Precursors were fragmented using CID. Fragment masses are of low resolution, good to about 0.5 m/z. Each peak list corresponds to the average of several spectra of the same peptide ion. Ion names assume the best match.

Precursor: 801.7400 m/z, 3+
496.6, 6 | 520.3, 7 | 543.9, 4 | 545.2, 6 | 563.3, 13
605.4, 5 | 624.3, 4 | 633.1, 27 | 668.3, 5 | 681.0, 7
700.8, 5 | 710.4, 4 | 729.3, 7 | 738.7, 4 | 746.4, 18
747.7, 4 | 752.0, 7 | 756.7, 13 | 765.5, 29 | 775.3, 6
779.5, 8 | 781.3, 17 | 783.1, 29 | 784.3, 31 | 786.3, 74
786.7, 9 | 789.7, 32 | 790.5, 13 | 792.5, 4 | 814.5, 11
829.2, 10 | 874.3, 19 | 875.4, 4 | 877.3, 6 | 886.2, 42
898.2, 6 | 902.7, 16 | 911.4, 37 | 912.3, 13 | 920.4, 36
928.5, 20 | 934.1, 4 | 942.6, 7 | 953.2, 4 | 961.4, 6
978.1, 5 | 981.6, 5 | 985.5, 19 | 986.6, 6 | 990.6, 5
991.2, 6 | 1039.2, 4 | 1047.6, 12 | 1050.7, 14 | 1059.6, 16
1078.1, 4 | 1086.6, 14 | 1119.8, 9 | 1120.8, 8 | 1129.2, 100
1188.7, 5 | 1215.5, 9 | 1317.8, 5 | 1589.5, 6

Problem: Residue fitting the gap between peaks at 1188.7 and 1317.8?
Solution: gap=129.1; residue=glutamate (E); residue mass=129.0

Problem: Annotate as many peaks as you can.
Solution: y6 (814.5), y7 (928.5), y8 (985.5), y9 (1086.6), y9²⁺ (543.9), y10 (1215.5), y13²⁺ (765.5), y14²⁺ (829.2), y15²⁺ (886.2), y16²⁺ (942.6), y17²⁺ (978.1), y18²⁺ (1059.6), b4 (520.3), b6 (746.4), b7 (874.3), b8 (961.4), b10 (1188.7), b11 (1317.8), b17²⁺ (991.2), b18²⁺ (1047.6), b19²⁺ (1129.2), y7-NH3 (911.4), y18-H2O²⁺ (1050.7), b14-H2O²⁺ (786.3), a5 (605.4), b7 iso1 (875.4), y7-NH3 iso1 (912.3), y8 iso1 (986.6)

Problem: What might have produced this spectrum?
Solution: VWYAILQSQVETGNPFM[Oxidation]LYK [99%]

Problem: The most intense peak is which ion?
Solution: What appears at m/z 1129.2 is b19²⁺, namely the first 19 residues (VWYAILQSQVETGNPFMLY), charge 2+.

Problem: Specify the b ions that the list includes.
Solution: b4, b6, b7, b8, b10, b11, b17, b18 and b19.